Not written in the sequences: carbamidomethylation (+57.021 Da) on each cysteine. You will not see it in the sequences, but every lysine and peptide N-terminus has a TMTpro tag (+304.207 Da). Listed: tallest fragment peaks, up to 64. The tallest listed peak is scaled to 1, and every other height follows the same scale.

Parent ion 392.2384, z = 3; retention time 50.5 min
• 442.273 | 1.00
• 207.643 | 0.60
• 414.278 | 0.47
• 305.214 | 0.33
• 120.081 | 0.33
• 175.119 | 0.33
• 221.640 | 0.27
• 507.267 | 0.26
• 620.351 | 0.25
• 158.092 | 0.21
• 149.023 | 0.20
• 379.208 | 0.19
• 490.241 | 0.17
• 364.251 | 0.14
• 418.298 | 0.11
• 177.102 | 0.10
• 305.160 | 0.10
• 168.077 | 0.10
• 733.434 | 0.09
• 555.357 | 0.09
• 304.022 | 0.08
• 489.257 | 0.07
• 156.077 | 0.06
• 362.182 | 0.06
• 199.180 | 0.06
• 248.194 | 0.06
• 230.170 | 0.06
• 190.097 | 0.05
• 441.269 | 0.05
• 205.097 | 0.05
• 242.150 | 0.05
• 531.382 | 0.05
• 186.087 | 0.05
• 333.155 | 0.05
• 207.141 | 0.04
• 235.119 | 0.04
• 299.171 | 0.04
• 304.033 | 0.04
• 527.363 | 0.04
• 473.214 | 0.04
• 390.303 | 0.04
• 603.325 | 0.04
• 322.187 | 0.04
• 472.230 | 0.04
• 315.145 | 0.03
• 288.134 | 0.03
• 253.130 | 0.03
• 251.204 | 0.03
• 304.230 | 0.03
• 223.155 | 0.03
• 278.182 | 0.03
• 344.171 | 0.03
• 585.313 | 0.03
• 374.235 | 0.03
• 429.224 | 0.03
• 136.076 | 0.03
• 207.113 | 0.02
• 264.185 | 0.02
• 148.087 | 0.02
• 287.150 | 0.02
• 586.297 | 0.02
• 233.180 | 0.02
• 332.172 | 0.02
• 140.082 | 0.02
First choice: HLLQGFR
P(correct): 99%
Molecular formula: C48[13C]7H88N14[15N]2O12
Calculated monoisotopic mass: 1173.6943 Da
Matched intensity: 67%
Backbone bonds with an ion: 6 of 6
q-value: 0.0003
Order not fixed by the main ion series: none
Annotated peaks: imm F = 120.081, y1-NH3 = 158.092, y1 = 175.119, internal-GF-CO = 177.102, internal-QG = 186.087, internal-GF = 205.097, b1 2+ = 221.640, internal-LQ = 242.150, b2 2+ = 278.182, internal-LQG = 299.171, y2-NH3 = 305.160, whole tag = 305.214, y2 = 322.187, internal-QGF = 333.155, y3-NH3 = 362.182, y3 = 379.208, a1 = 414.278, b1 = 442.273, y4-H2O = 489.257, y4-NH3 = 490.241, y4 = 507.267, a2 = 527.363, b2 = 555.357, y5-NH3 = 603.325, y5 = 620.351, y6 = 733.434

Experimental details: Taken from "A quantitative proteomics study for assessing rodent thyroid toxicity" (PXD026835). The origin of the sample is Rattus norvegicus. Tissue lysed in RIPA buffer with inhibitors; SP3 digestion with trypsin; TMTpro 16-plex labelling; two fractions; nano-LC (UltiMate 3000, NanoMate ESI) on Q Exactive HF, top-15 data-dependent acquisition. Sample details: strain: Wistar (RjHan:WI), male; material: liver; fraction: 2. The protein sample was treated with trypsin for digestion. The measurements used Q Exactive HF as the mass spectrometer and HCD for fragmentation.